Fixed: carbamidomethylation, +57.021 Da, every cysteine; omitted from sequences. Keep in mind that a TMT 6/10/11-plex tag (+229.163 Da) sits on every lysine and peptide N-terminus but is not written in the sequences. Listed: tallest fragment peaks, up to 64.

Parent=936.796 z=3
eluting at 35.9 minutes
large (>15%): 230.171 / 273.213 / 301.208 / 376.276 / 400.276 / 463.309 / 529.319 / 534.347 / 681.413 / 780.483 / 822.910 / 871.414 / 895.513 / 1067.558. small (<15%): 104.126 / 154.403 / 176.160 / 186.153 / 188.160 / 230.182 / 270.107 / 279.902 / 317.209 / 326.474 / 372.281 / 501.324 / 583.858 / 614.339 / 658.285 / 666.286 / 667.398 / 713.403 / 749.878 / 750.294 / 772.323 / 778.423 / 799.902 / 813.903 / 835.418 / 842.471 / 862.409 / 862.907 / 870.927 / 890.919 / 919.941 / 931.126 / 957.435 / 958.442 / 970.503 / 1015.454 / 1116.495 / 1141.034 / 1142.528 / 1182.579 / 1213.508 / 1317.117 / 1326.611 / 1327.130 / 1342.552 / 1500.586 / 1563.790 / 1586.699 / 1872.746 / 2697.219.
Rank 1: AVEPSQENGAREEN(+0.98)GDDVFASK
How sure: 99%
Elemental formula: C112[13C]8H188N30[15N]2O45 | Matched intensity: 77% | Cleavages seen: 13 of 21 | Source protein: CapZ-interacting protein (Rcsd1, Q3UZA1) | Location: 189-210 | Precursor neutral mass: 2807.366 Da | Residues whose order the peaks leave open: P4-S5, Q6-E7, N8-E13, G15-D16
Fragment assignments: 230.171 (tag ion), 273.213 (a1), 301.208 (b1), 372.281 (a2), 376.276 (y1), 400.276 (b2), 463.309 (y2), 501.324 (a3), 529.319 (b3), 534.347 (y3), 681.413 (y4), 713.403 (b5), 780.483 (y5), 813.903 (b13++), 862.409 (b14-H2O++), 871.414 (b14++), 890.919 (b15-H2O++), 895.513 (y6), 919.941 (y15++), 931.126 (precursor-NH3+++), 957.435 (b16++), 970.503 (b7), 1067.558 (y8), 1182.579 (y9)

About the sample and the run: The sample is from Mus musculus. Conditions of this sample: strain: C57BL/6 background; material: tibialis anterior muscle; health: mixed: healthy and Duchenne muscular dystrophy models; time: 80 weeks of age; multiplexed genotypes: wild type, mdx, mdx52 (3 mice each); fraction: IEF fraction 10. Digest: trypsin. Instrument: Q Exactive; fragmentation: HCD.